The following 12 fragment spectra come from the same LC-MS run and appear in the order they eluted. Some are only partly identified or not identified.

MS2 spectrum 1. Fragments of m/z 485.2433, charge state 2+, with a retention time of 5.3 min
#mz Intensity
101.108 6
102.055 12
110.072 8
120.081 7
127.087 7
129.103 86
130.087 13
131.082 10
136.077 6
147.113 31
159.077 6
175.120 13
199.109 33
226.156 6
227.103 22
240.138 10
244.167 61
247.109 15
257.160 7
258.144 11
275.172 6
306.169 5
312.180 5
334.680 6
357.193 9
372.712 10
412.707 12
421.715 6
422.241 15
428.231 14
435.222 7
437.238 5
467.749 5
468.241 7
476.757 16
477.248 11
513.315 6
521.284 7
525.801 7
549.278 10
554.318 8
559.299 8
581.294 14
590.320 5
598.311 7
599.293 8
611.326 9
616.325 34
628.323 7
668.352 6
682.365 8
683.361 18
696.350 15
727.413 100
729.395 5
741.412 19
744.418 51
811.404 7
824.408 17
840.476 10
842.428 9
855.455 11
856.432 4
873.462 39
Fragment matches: {"y1 +R": 175.120, "y5": 611.326, "y5²⁺": 306.169, "y6 +A": 682.365, "y7 +E": 811.404, "b2 +SA": 159.077, "a2": 131.082, "imm. E": 102.055, "imm. H": 110.072}
Best hit: SAEAHEGLR (confidence 0.90)

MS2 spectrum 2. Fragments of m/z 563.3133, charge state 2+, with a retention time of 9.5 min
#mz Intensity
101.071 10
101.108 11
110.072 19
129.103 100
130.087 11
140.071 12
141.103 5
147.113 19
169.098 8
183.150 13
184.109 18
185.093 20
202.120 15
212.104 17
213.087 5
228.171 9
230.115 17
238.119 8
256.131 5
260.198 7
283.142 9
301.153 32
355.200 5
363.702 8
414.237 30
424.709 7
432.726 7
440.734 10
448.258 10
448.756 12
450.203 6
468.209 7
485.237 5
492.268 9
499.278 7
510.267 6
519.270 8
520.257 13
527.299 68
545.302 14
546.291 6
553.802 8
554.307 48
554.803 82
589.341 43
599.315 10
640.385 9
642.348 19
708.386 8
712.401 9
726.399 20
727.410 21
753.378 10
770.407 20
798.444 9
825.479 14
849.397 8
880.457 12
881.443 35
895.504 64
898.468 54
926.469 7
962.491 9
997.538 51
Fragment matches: {"y1 +K": 147.113, "y2 +L": 260.198, "y5 +PTM": 589.341, "y6 +H": 726.399, "y6²⁺": 363.702, "y7 +V": 825.479, "y8²⁺ +A": 448.756, "y9 +T": 997.538, "y9²⁺": 499.278, "b2 +QT": 230.115, "b3 +A": 301.153, "y1-H2O": 129.103, "y1-NH3": 130.087, "y6-H2O": 708.386, "b2-H2O": 212.104, "b2-NH3": 213.087, "b3-H2O": 283.142, "b5-H2O": 519.270, "b5-NH3": 520.257, "b8-NH3": 849.397, "b8-H2O²⁺": 424.709, "b9-NH3": 962.491, "a1": 101.071, "a2": 202.120, "prec-H2O²⁺": 554.307, "prec-NH3²⁺": 554.803, "imm. K": 101.108, "imm. H": 110.072}
Best hit: QTAVHPTMLK (confidence 0.99)

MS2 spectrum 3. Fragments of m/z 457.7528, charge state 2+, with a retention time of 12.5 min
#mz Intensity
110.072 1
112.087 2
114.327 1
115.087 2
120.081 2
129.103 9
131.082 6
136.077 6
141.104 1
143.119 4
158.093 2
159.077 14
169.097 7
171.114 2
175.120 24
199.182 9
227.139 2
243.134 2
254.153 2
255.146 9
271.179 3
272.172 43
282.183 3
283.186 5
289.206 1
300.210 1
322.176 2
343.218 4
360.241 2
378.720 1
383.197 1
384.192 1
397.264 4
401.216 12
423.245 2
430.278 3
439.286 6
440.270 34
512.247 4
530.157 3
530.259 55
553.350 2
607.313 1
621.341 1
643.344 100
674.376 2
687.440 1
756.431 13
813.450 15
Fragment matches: {"y1 +R": 175.120, "y2 +P": 272.172, "y3 +E": 401.216, "y4 +E": 530.259, "y5 +I": 643.344, "y5²⁺": 322.176, "y6 +I": 756.431, "y6²⁺": 378.720, "y7 +G": 813.450, "b2 +TG": 159.077, "y1-NH3": 158.093, "y2-NH3": 255.146, "y3-NH3": 384.192, "y4-H2O": 512.247, "b3-H2O": 254.153, "a2": 131.082, "internal GI-CO": 143.119, "internal GI": 171.114, "internal IE": 243.134, "imm. R-NH3": 112.087}
Best hit: TGIIEEPR (confidence 0.99)

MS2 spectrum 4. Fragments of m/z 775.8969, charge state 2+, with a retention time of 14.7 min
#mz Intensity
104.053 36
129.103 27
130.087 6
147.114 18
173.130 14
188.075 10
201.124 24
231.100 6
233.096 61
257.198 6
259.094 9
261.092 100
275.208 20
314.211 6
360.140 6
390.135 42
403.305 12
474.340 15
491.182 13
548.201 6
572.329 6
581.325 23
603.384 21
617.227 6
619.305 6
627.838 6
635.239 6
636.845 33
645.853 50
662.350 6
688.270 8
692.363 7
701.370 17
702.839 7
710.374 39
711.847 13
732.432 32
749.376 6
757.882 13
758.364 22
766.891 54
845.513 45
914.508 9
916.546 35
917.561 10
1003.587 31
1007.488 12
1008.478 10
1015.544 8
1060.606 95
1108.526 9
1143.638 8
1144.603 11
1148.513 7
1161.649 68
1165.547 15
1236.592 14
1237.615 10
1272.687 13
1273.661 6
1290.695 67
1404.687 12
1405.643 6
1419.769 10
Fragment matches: {"y1 +K": 147.114, "y6": 732.432, "y7 +L": 845.513, "y9 +NT": 1060.606, "y10 +T": 1161.649, "y10²⁺": 581.325, "b3 +[+42.0106]-MTD": 390.135, "b4 +T": 491.182, "b12": 1404.687, "b12²⁺": 702.839, "y1-H2O": 129.103, "y1-NH3": 130.087, "y10-H2O": 1143.638, "y10-H2O²⁺": 572.329, "b6-H2O": 688.270, "prec-H2O²⁺": 766.891, "imm. M": 104.053}
Best hit: [+42.0106]-MTDTNTLSKIQEK (confidence 0.90)

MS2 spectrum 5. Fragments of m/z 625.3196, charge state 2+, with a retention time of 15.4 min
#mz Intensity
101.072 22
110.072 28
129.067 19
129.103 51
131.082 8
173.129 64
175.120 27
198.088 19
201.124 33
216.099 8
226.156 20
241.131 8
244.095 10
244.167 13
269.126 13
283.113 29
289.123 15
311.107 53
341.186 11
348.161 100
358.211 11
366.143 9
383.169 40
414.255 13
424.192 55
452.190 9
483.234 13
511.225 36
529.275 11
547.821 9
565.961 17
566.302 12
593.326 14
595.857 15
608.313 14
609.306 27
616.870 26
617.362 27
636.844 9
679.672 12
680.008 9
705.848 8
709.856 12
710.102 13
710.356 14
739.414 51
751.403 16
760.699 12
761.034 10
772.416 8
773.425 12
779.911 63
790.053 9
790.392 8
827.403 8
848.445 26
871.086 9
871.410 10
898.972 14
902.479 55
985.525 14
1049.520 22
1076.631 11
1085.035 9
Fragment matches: {"y2 +PK": 244.167, "y3 +N": 358.211, "y5 +GN": 529.275, "y7 +IP": 739.414, "y8 +Y": 902.479, "y9 +M[+15.9949]": 1049.520, "b2 +SI": 201.124, "b3 +M[+15.9949]": 348.161, "b4 +Y": 511.225, "y1-H2O": 129.103, "y2-H2O": 226.156, "y3-NH3": 341.186, "y6-NH3": 609.306, "a2": 173.129, "internal PGN": 269.126, "internal PGNN": 383.169, "internal IM[+15.9949]Y": 424.192}
Best hit: SIM[+15.9949]YIPGNNPK (confidence 0.99)

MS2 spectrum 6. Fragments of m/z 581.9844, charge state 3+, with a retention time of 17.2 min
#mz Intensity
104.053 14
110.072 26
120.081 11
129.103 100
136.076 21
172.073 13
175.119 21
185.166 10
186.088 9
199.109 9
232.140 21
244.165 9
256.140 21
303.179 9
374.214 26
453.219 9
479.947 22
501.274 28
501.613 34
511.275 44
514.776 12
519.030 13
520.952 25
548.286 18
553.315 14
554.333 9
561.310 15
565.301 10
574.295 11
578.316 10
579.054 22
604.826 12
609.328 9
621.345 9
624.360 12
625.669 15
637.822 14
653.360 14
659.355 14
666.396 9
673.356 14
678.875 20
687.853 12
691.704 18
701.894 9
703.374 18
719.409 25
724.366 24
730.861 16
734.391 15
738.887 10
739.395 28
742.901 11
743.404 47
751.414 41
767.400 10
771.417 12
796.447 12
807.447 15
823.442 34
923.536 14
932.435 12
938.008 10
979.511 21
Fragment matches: {"y1 +R": 175.119, "y4 +HQI": 553.315, "y5 +I": 666.396, "y7 +KE": 923.536, "y9²⁺ +TM": 578.316, "y12²⁺ +ESL": 742.901, "y12-NH3²⁺": 734.391, "b3-H2O²⁺": 186.088, "b8-NH3": 932.435, "imm. M": 104.053, "imm. H": 110.072}
Best hit: MKESLTMKEIHQIR (confidence 0.90)

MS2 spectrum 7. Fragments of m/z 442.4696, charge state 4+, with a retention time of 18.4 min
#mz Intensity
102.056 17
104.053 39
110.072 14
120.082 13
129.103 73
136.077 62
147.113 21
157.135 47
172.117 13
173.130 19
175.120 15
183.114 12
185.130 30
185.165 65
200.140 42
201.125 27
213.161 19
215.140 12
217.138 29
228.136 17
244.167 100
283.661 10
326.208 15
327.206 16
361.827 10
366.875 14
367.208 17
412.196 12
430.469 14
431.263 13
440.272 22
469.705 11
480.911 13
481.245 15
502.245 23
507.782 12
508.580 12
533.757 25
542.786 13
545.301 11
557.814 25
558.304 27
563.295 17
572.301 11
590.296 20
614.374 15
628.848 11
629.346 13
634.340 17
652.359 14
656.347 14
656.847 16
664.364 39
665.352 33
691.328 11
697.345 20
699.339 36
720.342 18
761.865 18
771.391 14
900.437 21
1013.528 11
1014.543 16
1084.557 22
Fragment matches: {"y1 +R": 175.120, "y6²⁺": 412.196, "y7²⁺ +D": 469.705, "y8²⁺ +K": 533.757, "y9²⁺ +L": 590.296, "y11²⁺ +DV": 697.345, "y12²⁺ +E": 761.865, "a2": 217.138, "imm. E": 102.056, "imm. M": 104.053}
Best hit: MIEDVLKDSEERM[+15.9949]R (confidence 0.90)

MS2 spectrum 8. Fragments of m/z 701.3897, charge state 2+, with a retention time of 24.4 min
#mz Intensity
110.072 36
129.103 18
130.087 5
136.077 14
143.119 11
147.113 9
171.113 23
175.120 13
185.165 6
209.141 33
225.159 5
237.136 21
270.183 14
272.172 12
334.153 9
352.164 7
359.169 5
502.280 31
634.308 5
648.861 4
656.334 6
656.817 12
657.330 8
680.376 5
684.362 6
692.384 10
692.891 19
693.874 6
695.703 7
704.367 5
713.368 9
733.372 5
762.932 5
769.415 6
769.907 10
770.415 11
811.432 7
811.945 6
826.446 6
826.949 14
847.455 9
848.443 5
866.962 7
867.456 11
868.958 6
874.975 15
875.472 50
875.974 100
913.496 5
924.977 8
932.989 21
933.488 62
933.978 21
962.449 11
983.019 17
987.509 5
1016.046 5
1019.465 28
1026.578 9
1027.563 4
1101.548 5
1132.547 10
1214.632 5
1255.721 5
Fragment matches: {"y1 +R": 175.120, "y8": 847.455, "y9²⁺ +R": 502.280, "b2 +AV": 171.113, "b8": 913.496, "b9 +L": 1026.578, "y4-NH3": 359.169, "y10-NH3": 1101.548, "y11-NH3": 1214.632, "a2": 143.119, "prec-H2O²⁺": 692.384}
Best hit: AVLDRMNLLSGGR (confidence 0.90)
Likely co-fragmented peptide: VAVIGGGDVAMDAAR [z=2] - b3 270.183, y7 733.372, y11 1019.465, y12 1132.547

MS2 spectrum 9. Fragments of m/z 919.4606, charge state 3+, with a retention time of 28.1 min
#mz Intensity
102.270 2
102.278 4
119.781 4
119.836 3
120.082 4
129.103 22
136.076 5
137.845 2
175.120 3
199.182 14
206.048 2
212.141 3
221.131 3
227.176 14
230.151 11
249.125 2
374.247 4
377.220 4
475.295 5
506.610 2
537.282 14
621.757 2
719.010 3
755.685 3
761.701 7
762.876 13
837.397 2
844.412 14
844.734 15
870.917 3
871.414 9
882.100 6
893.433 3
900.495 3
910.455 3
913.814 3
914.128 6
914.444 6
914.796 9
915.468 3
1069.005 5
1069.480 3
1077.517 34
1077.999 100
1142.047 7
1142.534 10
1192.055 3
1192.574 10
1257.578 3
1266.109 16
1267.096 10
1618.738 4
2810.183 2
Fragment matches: {"y1 +R": 175.120, "y5": 537.282, "y14²⁺": 762.876, "y16²⁺ +TD": 870.917, "y22²⁺": 1192.055, "b2 +II": 227.176, "b3 +F": 374.247, "b4 +T": 475.295, "a2": 199.182, "imm. F": 120.082, "imm. Y": 136.076}
Best hit: IIFTKPNSDTDGRVIGQMMDGYAAR (confidence 0.90)

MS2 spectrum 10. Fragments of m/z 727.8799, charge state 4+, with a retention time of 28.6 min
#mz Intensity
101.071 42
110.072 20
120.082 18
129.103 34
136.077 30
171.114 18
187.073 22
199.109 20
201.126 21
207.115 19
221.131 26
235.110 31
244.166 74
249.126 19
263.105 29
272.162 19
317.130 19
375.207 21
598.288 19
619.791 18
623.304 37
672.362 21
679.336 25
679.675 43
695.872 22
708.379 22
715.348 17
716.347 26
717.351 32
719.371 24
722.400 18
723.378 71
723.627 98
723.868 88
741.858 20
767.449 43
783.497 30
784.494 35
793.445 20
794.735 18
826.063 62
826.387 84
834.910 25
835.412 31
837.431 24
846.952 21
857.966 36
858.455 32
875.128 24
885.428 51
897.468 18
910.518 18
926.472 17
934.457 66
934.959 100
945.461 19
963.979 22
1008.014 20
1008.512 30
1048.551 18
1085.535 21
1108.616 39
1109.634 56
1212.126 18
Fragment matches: {"y2 +PK": 244.166, "y3 +M": 375.207, "y15²⁺": 793.445, "y20²⁺": 1008.014, "y23³⁺ +ETH": 794.735, "y24³⁺ +K": 837.431, "y25³⁺ +I": 875.128, "b2 +EG": 187.073, "b11²⁺": 598.288, "y1-H2O": 129.103, "b9-NH3": 934.457, "prec-H2O⁴⁺": 723.378, "prec-NH3⁴⁺": 723.627, "imm. Q": 101.071, "imm. H": 110.072, "y20²⁺ M+1": 1008.512}
Best hit: EGVIKETHGDEGAVAGATREALTQIMPK (confidence 0.90)

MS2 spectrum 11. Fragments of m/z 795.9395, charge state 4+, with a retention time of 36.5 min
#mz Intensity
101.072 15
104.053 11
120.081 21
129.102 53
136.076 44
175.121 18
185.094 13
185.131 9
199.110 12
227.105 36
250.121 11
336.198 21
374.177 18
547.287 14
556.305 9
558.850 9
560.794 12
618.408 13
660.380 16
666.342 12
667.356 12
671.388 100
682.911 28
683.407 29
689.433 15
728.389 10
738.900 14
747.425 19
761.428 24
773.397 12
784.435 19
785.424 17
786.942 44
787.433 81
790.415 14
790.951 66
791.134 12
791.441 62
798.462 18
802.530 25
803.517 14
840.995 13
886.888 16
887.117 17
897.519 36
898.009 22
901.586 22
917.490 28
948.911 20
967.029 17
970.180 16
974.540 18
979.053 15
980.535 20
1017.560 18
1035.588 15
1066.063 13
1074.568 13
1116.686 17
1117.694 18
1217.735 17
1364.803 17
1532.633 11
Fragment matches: {"y1 +R": 175.121, "y6": 671.388, "y6²⁺": 336.198, "y15²⁺": 790.951, "y17²⁺ +NV": 897.519, "y18²⁺ +Y": 979.053, "y19²⁺ +L": 1035.588, "b2 +AL": 185.131, "b6": 556.305, "b8 +DL": 784.435, "b10 +PV": 980.535, "prec-H2O⁴⁺": 791.441, "imm. Q": 101.072, "imm. M": 104.053, "imm. Y": 136.076}
Best hit: ALAQATDLPVMLYNVPGRTSANLLPATVQR (confidence 0.90)

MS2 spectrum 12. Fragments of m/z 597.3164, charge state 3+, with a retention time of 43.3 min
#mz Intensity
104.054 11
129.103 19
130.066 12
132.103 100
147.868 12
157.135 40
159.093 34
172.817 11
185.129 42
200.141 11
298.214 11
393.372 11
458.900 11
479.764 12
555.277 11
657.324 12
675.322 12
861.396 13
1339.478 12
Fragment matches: {"y1 +I": 132.103, "b2 +AL": 185.129, "b3 +L": 298.214, "a2": 157.135, "internal KA": 200.141, "imm. M": 104.054, "imm. W": 159.093}
Best hit: ALLNDSAWAGKAMESLI (confidence 0.60)

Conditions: Source species: Acididesulfobacillus acetoxydans. Proteolysis was carried out with trypsin. Instrument = Orbitrap Exploris 480; fragmentation = HCD.